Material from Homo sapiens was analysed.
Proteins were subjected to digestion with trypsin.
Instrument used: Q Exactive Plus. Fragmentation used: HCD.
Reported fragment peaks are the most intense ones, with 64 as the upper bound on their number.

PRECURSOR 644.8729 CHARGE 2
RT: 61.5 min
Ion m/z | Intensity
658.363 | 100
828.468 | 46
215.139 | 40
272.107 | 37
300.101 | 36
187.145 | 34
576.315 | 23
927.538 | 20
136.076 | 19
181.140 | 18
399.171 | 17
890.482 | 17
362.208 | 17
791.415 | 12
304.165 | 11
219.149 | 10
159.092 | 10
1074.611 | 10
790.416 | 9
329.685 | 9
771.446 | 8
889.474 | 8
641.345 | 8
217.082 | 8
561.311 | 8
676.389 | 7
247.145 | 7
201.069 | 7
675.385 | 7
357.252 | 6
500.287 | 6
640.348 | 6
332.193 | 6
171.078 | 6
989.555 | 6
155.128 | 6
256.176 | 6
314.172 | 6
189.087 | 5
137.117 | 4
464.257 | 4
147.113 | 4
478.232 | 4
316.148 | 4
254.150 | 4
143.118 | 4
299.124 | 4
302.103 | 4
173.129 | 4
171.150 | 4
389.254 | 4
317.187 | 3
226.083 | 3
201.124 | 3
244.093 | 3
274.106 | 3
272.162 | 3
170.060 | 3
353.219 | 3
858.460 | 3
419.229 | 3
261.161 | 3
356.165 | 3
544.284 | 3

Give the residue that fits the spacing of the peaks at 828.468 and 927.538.
The gap is 99.070, which matches valine (V), residue mass 99.068.

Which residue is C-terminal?
That is arginine (R).

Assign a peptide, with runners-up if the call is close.
TLFVGLPPPADR[+6.0201]
Certainty: very high, 99%

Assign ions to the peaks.
mz,ion
181.140,y1
187.145,a2
215.139,b2
219.149,internal FV-CO
247.145,internal FV
261.161,internal LF
304.165,internal FVG
329.685,y6^2
362.208,b3
464.257,y4
478.232,internal PPPAD
500.287,b5-H2O
544.284,y5-NH3
561.311,y5
640.348,y6-H2O
658.363,y6
771.446,y7
828.468,y8
927.538,y9
1074.611,y10

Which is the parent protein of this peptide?
Nuclear valosin-containing protein-like (NVL, O15381), residues 743 to 754.

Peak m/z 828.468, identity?
The peak at m/z 828.468 belongs to y8, i.e. the last 8 residues (GLPPPADR), charge 1+.

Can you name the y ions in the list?
y1, y4, y5, y6, y7, y8, y9 and y10.

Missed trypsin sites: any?
Missed cleavages: none.